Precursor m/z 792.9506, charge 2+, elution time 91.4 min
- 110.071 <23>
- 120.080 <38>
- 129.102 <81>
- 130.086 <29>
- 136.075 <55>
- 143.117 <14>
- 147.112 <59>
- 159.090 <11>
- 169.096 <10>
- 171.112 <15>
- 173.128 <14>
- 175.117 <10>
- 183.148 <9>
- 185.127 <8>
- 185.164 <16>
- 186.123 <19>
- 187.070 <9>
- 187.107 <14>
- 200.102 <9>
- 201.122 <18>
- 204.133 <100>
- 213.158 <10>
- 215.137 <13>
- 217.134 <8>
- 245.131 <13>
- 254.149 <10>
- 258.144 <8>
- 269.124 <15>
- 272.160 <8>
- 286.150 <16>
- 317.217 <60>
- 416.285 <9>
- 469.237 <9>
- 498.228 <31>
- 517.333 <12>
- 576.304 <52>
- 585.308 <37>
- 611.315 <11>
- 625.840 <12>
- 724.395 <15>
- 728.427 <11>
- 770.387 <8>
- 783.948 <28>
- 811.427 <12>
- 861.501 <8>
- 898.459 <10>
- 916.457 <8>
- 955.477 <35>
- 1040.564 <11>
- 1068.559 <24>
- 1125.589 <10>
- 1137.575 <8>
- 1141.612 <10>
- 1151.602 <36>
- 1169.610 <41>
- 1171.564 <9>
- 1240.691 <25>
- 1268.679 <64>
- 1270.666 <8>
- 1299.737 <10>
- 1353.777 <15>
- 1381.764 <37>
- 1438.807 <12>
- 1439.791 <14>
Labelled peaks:
m/z 147.112: y1+ +K
m/z 204.133: y2+ +G
m/z 317.217: y3+ +I
m/z 416.285: y4+ +V
m/z 517.333: y5+ +T
m/z 861.501: y9+
m/z 1299.737: y13+
m/z 728.427: y14++ +R
m/z 286.150: b2+ +ER
m/z 498.228: b4+ +PD
m/z 611.315: b5+ +L
m/z 724.395: b6+ +L
m/z 811.427: b7+ +S
m/z 898.459: b8+ +S
m/z 955.477: b9+ +G
m/z 1068.559: b10+ +I
m/z 1169.610: b11+ +T
m/z 585.308: b11++
m/z 1268.679: b12+ +V
m/z 1381.764: b13+ +I
m/z 129.102: y1-H2O+
m/z 130.086: y1-NH3+
m/z 186.123: y2-H2O+
m/z 187.107: y2-NH3+
m/z 269.124: b2-NH3+
m/z 469.237: b9-H2O++
m/z 1151.602: b11-H2O+
m/z 576.304: b11-H2O++
m/z 625.840: b12-H2O++
m/z 1040.564: a10+
m/z 1141.612: a11+
m/z 1240.691: a12+
m/z 1353.777: a13+
m/z 783.948: prec-H2O++
m/z 143.117: int GI-CO
m/z 171.112: int GI
m/z 173.128: int LS-CO
m/z 185.164: int VI-CO
m/z 201.122: int LS
m/z 213.158: int VI
m/z 215.137: int IT
m/z 254.149: int GIT-H2O
m/z 258.144: int SGI
m/z 272.160: int GIT
Call: ERPDLLSSGITVIGK (confidence 99%)
Mods: none
Molecular formula: C69H121N19O23
Theoretical neutral mass: 1583.8883 Da
Precursor error: -1.0 ppm
Order taken from the database: P3-D4

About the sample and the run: Cleaved with trypsin. How were the spectra acquired? On Q Exactive Plus, using HCD.